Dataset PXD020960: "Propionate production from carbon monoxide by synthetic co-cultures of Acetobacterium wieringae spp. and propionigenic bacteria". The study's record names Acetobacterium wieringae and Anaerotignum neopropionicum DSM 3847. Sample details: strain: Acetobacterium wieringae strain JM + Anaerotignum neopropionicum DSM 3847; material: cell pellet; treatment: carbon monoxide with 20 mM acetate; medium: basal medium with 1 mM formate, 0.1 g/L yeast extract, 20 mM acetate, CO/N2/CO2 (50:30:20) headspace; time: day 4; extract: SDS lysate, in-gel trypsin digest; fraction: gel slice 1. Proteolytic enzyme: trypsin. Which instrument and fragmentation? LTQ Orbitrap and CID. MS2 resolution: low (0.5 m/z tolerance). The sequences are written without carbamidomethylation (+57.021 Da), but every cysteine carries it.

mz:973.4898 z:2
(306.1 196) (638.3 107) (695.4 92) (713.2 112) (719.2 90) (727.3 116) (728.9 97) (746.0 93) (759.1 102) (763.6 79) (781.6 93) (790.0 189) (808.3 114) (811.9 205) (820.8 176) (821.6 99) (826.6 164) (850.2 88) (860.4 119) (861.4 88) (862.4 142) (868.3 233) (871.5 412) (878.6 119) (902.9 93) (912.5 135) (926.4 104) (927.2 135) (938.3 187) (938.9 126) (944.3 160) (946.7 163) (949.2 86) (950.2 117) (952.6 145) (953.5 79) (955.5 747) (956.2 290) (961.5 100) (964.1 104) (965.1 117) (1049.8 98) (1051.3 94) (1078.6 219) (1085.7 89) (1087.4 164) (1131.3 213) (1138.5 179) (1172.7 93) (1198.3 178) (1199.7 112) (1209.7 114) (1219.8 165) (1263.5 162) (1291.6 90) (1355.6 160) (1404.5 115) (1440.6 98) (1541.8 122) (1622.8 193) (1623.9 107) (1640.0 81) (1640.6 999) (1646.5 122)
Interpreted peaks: y2 306.1 | y7 808.3 | y10 1078.6 | y13 1291.6 | y14 1404.5 | b10 868.3 | b13 1138.5 | b16 1440.6 | b17 1541.8 | b18 1640.6 | y9-H2O 961.5 | b7-NH3 638.3 | b8-NH3 695.4 | b18-H2O 1622.8 | b18-H2O M+1 1623.9
First choice: DLAGNAIGGVVGNSTNTVTW
Match confidence: strong, 90%
Modifications: none
Chemical formula: C83H132N24O30
Precursor mass error: +5.6 ppm
Protein: Clostridial hydrophobic W (FXB42_07820, A0A5D0WNU2)
Position in protein: 760-779
Organism: Acetobacterium wieringae